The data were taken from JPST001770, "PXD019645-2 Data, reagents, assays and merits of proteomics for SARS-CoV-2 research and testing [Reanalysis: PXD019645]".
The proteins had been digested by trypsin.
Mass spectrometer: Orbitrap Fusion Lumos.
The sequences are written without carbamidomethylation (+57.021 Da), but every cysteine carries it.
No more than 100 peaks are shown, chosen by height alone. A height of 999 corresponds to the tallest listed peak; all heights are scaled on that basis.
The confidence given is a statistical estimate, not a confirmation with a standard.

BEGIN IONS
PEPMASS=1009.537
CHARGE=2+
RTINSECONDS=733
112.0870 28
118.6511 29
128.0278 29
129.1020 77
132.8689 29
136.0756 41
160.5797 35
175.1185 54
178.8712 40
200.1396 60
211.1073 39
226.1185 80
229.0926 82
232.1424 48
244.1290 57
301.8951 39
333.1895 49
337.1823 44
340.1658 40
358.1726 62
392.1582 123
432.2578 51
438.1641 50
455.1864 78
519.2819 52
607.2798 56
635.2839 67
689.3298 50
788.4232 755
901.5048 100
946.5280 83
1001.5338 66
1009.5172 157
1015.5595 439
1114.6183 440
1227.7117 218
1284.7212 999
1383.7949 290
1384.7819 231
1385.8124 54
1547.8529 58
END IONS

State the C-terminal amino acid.
It is arginine (R).

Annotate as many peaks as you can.
  175.12 y1 +R
  232.14 y2 +G
  333.19 y3 +T
  432.26 y4 +V
  519.28 y5 +S
  788.42 y8 +PTA
  901.50 y9 +I
  1015.56 y10 +N
  1114.62 y11 +V
  1227.71 y12 +L
  1284.72 y13 +G
  1383.79 y14 +V
  244.13 b2 +DK
  358.17 b3 +N
  635.28 b5 +NY
  226.12 b2-H2O
  340.17 b3-H2O
  455.19 b4-NH3
  607.28 a5
  229.09 NN internal
  392.16 NNY internal
  112.09 Imm-R-NH3
  136.08 Imm-Y

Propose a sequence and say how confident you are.
  DKNNYVGLVNIPTASVTGR	99%

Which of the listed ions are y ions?
y1, y2, y3, y4, y5, y8, y9, y10, y11, y12, y13 and y14.

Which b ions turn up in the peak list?
b2, b3 and b5.

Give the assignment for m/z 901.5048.
At m/z 901.5048: y9, corresponding to the last 9 residues (IPTASVTGR), charge 1+.

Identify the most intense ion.
Identity of m/z 1284.7212: y13 - the last 13 residues (GLVNIPTASVTGR), charge 1+.